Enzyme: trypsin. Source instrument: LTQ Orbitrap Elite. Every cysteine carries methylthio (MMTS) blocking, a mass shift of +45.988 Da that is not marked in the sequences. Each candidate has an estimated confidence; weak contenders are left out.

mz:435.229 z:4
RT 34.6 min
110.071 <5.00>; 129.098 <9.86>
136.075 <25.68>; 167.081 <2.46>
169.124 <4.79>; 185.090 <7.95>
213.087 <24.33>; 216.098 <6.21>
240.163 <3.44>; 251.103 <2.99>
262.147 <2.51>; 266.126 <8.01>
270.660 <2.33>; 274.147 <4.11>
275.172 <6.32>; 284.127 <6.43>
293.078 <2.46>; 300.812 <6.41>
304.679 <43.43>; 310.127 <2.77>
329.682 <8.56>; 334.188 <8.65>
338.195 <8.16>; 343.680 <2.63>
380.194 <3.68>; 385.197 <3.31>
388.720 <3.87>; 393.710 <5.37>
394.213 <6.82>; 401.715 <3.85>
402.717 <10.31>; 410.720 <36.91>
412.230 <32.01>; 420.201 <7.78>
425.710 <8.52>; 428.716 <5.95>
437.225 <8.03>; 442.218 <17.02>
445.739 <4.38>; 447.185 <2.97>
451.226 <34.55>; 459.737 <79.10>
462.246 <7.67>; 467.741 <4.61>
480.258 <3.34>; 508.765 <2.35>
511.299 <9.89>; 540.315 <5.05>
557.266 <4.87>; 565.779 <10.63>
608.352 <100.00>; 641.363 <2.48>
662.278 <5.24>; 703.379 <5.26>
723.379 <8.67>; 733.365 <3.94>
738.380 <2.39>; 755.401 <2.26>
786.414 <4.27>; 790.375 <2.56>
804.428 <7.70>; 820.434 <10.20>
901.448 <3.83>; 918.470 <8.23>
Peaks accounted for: -
What it could be: no reliable match